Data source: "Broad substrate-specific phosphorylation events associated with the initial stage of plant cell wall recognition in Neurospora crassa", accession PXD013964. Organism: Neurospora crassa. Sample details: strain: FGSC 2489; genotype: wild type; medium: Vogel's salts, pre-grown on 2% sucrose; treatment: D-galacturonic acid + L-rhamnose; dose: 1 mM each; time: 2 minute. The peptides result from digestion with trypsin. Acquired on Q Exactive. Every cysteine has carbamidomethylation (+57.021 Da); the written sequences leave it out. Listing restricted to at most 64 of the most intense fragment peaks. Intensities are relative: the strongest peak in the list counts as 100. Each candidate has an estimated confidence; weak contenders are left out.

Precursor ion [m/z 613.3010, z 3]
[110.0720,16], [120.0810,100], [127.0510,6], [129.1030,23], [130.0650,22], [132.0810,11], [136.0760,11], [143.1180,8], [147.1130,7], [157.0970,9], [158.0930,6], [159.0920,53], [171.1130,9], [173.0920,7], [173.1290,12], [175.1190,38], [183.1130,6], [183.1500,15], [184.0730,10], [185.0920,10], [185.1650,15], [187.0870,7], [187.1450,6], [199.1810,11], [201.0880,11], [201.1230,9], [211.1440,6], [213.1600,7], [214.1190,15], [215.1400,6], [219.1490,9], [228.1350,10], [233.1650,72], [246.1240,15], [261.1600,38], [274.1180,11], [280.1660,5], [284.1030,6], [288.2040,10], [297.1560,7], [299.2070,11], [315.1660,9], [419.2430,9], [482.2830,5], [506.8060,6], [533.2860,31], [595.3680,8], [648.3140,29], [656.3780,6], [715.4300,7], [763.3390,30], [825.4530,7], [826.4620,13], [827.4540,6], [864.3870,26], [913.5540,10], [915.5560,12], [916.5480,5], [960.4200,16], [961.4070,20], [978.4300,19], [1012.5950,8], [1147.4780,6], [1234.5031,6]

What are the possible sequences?
LFVGGLSWNTDDNMLR (99%)

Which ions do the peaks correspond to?
Imm-F 120.0810 | int VG-28 129.1030 | int GL-28 143.1180 | int VG 157.0970 | y1-17 158.0930 | Imm-W 159.0920 | int GL 171.1130 | int LS-28 173.1290 | y1 175.1190 | int LS-18 183.1130 | int LS 201.1230 | int VGG 214.1190 | int GGL 228.1350 | a2 233.1650 | int SW-28 246.1240 | b2 261.1600 | int SW 274.1180 | y2 288.2040 | int GGLS 315.1660 | y3 419.2430 | y4 533.2860 | y5 648.3140 | b7-18 656.3780 | y6 763.3390 | y7 864.3870 | y8-18 960.4200 | y8-17 961.4070 | y8 978.4300 | y9-17 1147.4780

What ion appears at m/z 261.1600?
m/z 261.1600: b2, the first 2 residues (LF), charge 1+.

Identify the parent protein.
RRM domain-containing protein (NCU02736, V5IPB2), residues 4 to 19.